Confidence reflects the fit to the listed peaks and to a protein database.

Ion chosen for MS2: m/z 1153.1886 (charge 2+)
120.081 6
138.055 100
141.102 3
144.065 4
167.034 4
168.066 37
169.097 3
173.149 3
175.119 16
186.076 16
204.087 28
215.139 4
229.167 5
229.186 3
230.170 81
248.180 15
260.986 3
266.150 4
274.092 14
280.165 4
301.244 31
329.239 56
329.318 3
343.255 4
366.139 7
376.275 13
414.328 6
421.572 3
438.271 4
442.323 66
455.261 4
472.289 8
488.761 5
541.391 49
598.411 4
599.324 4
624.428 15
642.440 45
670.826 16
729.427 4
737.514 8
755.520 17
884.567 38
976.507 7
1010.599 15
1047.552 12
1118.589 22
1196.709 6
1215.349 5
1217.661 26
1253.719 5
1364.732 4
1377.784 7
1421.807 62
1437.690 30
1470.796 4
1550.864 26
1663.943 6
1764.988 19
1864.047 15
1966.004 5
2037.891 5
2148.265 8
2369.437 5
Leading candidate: [TMT6plex]-VLVTIEPAGSVPALGVTPTVR (confidence 99%)
Modifications: a TMT 6/10/11-plex tag on the N-terminus; Molecular formula: C102[13C]4H182N25[15N]O30; Calculated mass: 2304.3620 Da; Cleavage: one end was not made by the enzyme; Order taken from the database: P7-A8, G9-S10, P12-L14, G15-T17, P18-V20
Marked peaks: 230.170 [cleaved tag], 442.323 [b2+], 1421.807 [y15+], 329.239 [b1+], 541.391 [b3+], 642.440 [b4+], 884.567 [b6+], 301.244 [a1+], 1550.864 [y16+], 1764.988 [y18+], 755.520 [b5+], 175.119 [y1+], 1010.599 [y10+], 624.428 [b4-H2O+], 1864.047 [y19+], 472.289 [y4+], 737.514 [b5-H2O+], 414.328 [a2+], 1196.709 [b10+], 1663.943 [y17+], 1253.719 [y13+], 455.261 [y4-NH3+], 729.427 [y7+], 438.271 [internal-PALGV], 215.139 [internal-TI], 169.097 [internal-PA], 141.102 [internal-PA-CO]

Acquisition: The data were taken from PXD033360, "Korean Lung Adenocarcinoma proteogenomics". Species of origin: Homo sapiens. Sample conditions: material: lung tissue; clinical group: never-smoker lung adenocarcinoma without EGFR or ALK alteration; extract: tryptic peptides, high-pH reversed-phase fraction, global proteome; fraction: 19. The protease used was trypsin. Fragmentation was carried out by HCD, with Q Exactive as the instrument.